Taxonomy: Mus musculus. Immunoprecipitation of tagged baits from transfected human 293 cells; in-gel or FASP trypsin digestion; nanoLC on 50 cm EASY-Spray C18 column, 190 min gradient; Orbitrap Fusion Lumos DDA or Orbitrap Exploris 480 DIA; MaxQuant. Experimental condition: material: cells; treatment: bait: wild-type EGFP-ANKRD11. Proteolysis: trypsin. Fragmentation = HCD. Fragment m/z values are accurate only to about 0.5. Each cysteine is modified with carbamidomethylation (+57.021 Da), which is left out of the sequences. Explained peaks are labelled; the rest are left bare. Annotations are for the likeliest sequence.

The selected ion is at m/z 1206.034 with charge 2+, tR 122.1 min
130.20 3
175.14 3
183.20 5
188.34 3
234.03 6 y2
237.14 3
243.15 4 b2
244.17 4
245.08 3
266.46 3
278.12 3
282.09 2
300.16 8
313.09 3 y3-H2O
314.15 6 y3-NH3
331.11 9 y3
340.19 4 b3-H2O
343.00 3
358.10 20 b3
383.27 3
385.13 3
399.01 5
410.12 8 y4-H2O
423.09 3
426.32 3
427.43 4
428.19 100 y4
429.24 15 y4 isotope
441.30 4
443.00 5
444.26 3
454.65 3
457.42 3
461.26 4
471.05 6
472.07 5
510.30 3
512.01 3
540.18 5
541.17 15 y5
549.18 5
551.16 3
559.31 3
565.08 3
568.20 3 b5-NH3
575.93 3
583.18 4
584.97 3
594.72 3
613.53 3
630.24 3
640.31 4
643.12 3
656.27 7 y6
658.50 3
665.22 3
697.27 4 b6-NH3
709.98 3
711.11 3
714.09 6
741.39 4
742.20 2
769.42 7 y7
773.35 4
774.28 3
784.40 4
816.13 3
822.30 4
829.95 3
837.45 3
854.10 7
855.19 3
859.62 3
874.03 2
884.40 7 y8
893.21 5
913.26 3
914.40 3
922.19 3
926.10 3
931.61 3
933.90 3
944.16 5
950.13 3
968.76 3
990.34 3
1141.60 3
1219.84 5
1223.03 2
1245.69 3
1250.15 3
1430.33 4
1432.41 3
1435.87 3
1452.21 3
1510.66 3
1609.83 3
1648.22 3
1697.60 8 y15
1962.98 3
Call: IEDLNEGMDFDTM[Oxidation]DIDLPPSK [0.60]; alternatively IEDLNEGM[Oxidation]DFDTMDIDLPPSK [0.35]
The site of the modification is ambiguous.
Protein match: Cohesin subunit SA-2 (Stag2, O35638)
Taxon: Mus musculus
Observed mass: 2410.053 Da